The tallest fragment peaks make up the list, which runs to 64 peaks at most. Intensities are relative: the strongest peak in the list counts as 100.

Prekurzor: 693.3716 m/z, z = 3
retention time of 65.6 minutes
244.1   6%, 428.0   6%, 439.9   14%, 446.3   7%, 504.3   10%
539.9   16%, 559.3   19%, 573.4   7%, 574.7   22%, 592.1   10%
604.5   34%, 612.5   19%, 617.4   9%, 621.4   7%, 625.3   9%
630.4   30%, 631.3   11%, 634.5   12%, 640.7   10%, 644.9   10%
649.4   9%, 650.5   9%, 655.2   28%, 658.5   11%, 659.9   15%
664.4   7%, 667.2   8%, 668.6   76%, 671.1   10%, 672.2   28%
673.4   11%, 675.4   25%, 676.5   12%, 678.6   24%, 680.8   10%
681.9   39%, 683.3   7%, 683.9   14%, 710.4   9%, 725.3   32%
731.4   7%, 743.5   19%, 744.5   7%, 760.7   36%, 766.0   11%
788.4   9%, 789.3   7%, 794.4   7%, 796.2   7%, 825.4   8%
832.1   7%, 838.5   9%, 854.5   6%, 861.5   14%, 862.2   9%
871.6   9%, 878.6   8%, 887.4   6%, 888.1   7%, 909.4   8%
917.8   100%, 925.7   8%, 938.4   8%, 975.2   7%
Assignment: DLQHRLDEAEQLALK[+57.0215]GGK
Estimated probability: 35%
Not ruled out: DLQHRLDEAEQIALK[+57.0215]GGK - 35%; another sequence or form - 30%
The sequence fits with Ile and with Leu.
Peak annotations (top candidate): y3-NH3 = 244.1 | y4 = 446.3 | b8(2+) = 504.3 | b9(2+) = 539.9 | y5 = 559.3 | b10(2+) = 604.5 | y6 = 630.4 | y6 13C = 631.3 | b17(3+) = 644.9 | b5 = 650.5 | y17(3+) = 655.2 | y12(2+) = 658.5 | b11(2+) = 668.6 | b12(2+) = 725.3 | y7 = 743.5 | y7 13C = 744.5 | b13(2+) = 760.7 | y8-NH3 = 854.5 | y15(2+) or b7-NH3 = 861.5 | y8 = 871.6 | b7 = 878.6 | b15(2+) = 909.4 | y16(2+) = 925.7

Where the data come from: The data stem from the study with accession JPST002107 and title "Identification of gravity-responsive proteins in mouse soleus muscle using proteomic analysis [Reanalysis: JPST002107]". The sample derives from Mus musculus. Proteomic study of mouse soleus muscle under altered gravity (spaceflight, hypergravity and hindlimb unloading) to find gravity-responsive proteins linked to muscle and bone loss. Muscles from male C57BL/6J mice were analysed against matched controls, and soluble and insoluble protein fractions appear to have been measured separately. The sample: strain: C57BL/6J; material: soleus muscle; treatment: hindlimb unloading. Digested with trypsin. MS used: LTQ Orbitrap Elite. Fragments were measured at unit resolution, so match them within 0.5 m/z.